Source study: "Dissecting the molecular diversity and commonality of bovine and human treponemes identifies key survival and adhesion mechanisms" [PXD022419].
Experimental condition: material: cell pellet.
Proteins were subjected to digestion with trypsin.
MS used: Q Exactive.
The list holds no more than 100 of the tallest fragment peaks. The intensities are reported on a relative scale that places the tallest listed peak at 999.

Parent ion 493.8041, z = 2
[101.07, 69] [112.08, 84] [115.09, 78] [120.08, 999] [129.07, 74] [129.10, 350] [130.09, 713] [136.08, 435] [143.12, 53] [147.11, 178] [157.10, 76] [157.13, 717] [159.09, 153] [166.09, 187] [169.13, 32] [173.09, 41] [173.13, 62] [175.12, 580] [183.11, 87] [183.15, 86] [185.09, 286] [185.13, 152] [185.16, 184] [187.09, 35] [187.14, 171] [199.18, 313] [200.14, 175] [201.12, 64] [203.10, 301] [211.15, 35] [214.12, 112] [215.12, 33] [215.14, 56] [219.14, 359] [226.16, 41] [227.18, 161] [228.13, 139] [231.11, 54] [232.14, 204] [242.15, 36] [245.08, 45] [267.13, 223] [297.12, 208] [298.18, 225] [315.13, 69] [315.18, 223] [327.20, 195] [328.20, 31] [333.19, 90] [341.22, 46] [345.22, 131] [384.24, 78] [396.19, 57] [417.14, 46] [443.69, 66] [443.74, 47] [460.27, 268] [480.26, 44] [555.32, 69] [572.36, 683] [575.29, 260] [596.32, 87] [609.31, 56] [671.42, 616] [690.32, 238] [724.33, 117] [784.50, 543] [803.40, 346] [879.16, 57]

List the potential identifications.
  TTLVNLLGR	99%

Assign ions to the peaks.
y1: 175.12
b2-18: 185.09
b2: 203.10
y2-17: 215.12
y2: 232.14
b3-18: 298.18
internal-LVN: 327.20
y3-17: 328.20
internal-NLL: 341.22
y3: 345.22
y5-17: 555.32
y5: 572.36
y6: 671.42
y7: 784.50
Likely also present: EGQVQIVDEFTGR (3+, m/z 493.25): b3 315.13, y3 333.19, y4 480.26, y6 724.33